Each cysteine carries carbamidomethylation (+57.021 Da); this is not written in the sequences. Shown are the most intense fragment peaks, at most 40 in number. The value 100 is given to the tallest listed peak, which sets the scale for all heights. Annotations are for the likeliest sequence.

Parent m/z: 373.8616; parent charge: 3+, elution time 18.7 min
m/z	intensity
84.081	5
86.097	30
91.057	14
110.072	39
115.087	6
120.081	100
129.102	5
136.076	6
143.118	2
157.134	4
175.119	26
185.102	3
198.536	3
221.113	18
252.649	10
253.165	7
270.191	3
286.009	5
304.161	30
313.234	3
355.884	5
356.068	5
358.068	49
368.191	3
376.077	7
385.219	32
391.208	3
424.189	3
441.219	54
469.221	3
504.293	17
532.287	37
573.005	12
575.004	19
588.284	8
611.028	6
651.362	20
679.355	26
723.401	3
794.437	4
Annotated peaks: y1 +R 175.12 | y2 +E 304.16 | y3 +H 441.22 | y3²⁺ 221.11 | y4 +F 588.28 | b2 +IR 270.19 | b3 +D 385.22 | b4 +F 532.29 | b5 +F 679.36 | y3-NH3 424.19 | b2-NH3 253.17 | a4 504.29 | a5 651.36 | imm L/I 86.10 | imm H 110.07 | imm F 120.08
Peptide matches:
#1 IRDFFHER, firm
Modifications: none; Molecular formula: C51H74N16O13; Theoretical neutral mass: 1118.5621 Da; Share of listed intensity explained: 71%; Protein: lysine--tRNA ligase (SMACR_01083, A0A8S8ZWU0); Neutral mass: 1118.563 Da; Residues whose order the peaks leave open: I1-R2

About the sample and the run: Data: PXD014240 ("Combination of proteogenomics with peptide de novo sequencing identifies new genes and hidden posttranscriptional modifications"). Derived from Sordaria macrospora. The sample: strain: R19027 (wild type); genotype: wild type; genome: PRJNA391581; material: mycelium; time: 7 days; medium: BMM liquid medium; method: trypsin digestion, pH 8. The digestion used trypsin.